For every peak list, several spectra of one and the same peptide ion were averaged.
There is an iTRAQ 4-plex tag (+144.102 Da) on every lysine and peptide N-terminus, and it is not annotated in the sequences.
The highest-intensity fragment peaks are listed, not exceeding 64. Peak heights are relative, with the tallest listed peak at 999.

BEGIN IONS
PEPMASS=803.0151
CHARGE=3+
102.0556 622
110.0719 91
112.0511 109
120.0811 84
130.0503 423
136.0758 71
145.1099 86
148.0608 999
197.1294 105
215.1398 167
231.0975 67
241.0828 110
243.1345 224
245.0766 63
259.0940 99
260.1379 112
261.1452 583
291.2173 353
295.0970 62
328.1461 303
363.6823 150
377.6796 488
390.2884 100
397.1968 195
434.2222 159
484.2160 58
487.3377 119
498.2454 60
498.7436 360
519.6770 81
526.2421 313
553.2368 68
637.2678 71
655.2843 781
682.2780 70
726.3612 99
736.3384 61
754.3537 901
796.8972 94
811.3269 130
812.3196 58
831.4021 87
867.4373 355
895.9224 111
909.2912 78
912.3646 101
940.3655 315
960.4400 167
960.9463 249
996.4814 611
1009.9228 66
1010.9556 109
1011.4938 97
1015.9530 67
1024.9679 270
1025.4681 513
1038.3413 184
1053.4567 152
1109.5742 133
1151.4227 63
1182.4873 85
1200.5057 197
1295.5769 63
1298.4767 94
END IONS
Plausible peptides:
1. DHEEVLEIPDRDS(ph)EEELE: very high, 99%
PTMs: phosphorylation on S13
Formula: C94[13C]3H152N24[15N]O44P
Monoisotopic mass: 2406.0234 Da
Matched intensity: 76%
Source protein: Band 3 anion transport protein (Slc4a1, P04919)
Residues the ladder does not order: P9-D12, S13-E16
Peak annotations: 102.0556 = imm E | 110.0719 = imm H | 130.0503 = y1-H2O | 145.1099 = intact tag | 148.0608 = y1 | 231.0975 = int(EE-CO) | 241.0828 = int(EE-H2O) | 243.1345 = y2-H2O | 259.0940 = int(EE) | 260.1379 = b1 | 261.1452 = y2 | 328.1461 = b4++ | 377.6796 = b5++ | 397.1968 = b2 | 434.2222 = b6++ | 484.2160 = int(PDRD) | 498.2454 = a3 | 498.7436 = b7++ | 526.2421 = b3 | 637.2678 = b4-H2O | 655.2843 = b4 | 726.3612 = a5 | 736.3384 = b5-H2O | 754.3537 = b5 | 796.8972 = b12++ | 831.4021 = b13-H3PO4++ | 867.4373 = b6 | 895.9224 = b14-H3PO4++ | 960.4400 = b15-H3PO4++ | 960.9463 = b15-H3PO4++ 13C | 996.4814 = b7 | 1024.9679 = b16-H3PO4++ | 1025.4681 = y17-H3PO4++ | 1109.5742 = b8 | 1200.5057 = y10-H3PO4 | 1298.4767 = y10

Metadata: Sample species: Mus musculus. Fragmentation = HCD.